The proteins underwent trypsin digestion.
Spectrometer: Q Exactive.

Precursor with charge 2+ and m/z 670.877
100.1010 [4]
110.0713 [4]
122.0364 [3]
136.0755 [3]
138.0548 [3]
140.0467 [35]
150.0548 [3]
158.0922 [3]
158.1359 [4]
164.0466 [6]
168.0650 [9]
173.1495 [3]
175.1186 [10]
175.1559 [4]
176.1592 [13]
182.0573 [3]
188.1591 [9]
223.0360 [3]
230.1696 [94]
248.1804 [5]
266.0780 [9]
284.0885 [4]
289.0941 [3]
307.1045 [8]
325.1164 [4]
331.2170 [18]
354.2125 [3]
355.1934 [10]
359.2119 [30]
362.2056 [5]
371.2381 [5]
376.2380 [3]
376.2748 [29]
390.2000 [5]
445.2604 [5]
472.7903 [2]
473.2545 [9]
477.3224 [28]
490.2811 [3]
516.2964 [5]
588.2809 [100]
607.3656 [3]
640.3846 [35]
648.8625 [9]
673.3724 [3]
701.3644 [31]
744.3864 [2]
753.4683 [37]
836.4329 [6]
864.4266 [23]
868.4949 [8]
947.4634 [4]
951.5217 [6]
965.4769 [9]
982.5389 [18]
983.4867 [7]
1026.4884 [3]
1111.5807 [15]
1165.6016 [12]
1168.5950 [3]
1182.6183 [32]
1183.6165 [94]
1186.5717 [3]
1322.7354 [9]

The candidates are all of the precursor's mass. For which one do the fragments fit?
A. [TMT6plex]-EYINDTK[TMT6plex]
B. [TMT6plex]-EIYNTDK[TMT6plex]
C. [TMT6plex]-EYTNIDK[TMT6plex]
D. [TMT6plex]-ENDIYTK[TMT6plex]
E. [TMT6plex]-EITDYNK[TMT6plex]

[TMT6plex]-ENDIYTK[TMT6plex], choice D. Totals of matched b and y ions: 6 for A, 4 for B, 4 for C, 12 for D and 4 for E.

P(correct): 99%
Ion assignments: 588.2809 = b3 | 230.1696 = intact tag | 753.4683 = y4 | 640.3846 = y3 | 701.3644 = b4 | 359.2119 = b1 | 376.2748 = y1 | 477.3224 = y2 | 864.4266 = b5 | 982.5389 = y6 | 331.2170 = a1 | 473.2545 = b2 | 965.4769 = b6 | 868.4949 = y5 | 836.4329 = a5 | 445.2604 = a2 | 947.4634 = b6-H2O | 136.0755 = immonium Y | 673.3724 = a4